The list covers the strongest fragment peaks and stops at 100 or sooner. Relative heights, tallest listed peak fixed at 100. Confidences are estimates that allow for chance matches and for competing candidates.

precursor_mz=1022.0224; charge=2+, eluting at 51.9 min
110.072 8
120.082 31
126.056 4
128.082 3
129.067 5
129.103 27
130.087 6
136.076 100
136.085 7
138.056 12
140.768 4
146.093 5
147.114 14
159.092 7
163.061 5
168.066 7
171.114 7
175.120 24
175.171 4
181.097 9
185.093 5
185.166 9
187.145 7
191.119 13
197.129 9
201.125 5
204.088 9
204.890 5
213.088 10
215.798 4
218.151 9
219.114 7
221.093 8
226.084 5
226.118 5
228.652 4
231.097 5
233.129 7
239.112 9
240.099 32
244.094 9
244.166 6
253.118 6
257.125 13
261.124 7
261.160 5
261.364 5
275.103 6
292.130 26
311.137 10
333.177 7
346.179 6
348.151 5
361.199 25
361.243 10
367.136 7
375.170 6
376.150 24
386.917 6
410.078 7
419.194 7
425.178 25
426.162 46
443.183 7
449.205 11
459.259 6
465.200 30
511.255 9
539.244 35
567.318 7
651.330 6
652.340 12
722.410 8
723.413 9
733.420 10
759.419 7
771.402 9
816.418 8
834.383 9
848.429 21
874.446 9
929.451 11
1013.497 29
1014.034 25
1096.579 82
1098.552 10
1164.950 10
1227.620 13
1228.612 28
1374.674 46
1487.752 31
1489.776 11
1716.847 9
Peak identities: 147.11 -> y1 +K | 218.15 -> y2 +A | 333.18 -> y3 +D | 722.41 -> y6 +YLL | 1096.58 -> y9 +PYN | 1227.62 -> y10 +M | 1374.67 -> y11 +F | 1487.75 -> y12 +I | 257.13 -> b2 +QQ | 443.18 -> b4 +AD | 816.42 -> b7 +IIF | 129.10 -> y1-H2O | 130.09 -> y1-NH3 | 201.13 -> y2-NH3 | 239.11 -> b2-H2O | 240.10 -> b2-NH3 | 311.14 -> b3-NH3 | 425.18 -> b4-H2O | 426.16 -> b4-NH3 | 539.24 -> b5-NH3 | 652.34 -> b6-NH3 | 929.45 -> b8-H2O | 1013.50 -> p-NH3++ | 233.13 -> int PY-CO | 261.12 -> int PY | 261.16 -> int IF | 375.17 -> int PYN | 120.08 -> imm(F) | 136.08 -> imm(Y)
Proposed peptides:
- QQADIIFMPYNYLLDAK - 0.99
Mods: none
Precursor error: +5.8 ppm
Explained intensity: 51%
Bond coverage: 10 of 16
Protein: Regulator of telomere elongation helicase 1 (RTEL1, Q9NZ71)
Taxon: Homo sapiens
Order taken from the database: A3-D4, P9-N11, Y12-L14

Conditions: Material from Homo sapiens was analysed. Cleaved with trypsin. Fragmentation mode: HCD.